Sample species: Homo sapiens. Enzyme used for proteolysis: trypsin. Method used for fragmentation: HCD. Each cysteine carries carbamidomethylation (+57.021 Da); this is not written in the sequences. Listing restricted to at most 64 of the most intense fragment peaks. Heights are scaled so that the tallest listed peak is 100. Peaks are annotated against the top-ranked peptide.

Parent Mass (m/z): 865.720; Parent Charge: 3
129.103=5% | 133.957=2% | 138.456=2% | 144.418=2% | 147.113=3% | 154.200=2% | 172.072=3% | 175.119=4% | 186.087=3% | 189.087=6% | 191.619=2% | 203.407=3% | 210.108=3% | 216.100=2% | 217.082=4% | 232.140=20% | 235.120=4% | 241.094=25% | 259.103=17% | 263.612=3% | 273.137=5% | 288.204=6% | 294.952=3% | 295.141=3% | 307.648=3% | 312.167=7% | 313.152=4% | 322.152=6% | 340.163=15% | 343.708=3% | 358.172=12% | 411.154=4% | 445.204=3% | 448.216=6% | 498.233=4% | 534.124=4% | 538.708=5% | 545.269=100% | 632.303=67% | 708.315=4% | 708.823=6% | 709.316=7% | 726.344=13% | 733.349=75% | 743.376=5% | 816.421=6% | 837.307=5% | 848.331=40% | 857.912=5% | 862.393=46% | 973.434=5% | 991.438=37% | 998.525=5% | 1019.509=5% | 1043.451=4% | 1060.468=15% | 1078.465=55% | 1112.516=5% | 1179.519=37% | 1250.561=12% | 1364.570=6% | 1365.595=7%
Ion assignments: 172.072 is b2, 175.119 is y1, 186.087 is AN internal, 189.087 is TS internal, 216.100 is y4-NH3++, 217.082 is SE internal, 232.140 is y2, 241.094 is b3-H2O, 259.103 is b3, 273.137 is y5++, 307.648 is y6-H2O++, 340.163 is b4-H2O, 358.172 is b4, 445.204 is b5, 448.216 is y4, 498.233 is b6-H2O, 545.269 is y5, 632.303 is y6, 726.344 is b8-NH3, 733.349 is y7, 743.376 is b8, 862.393 is y8, 973.434 is y9-H2O, 991.438 is y9, 1060.468 is y10-H2O, 1078.465 is y10, 1179.519 is y11, 1250.561 is y12
Top candidate: GNSVSANLGDNTTNATSEETSPSEGR
Probability: 0.99
Modifications: none; Bonds covered: 16 of 25; Protein: Nucleosome-remodeling factor subunit BPTF (BPTF, Q12830); Protein's organism: Homo sapiens; Order not fixed by the main ion series: G1-N2, A6-L8, G9-N14, S23-E24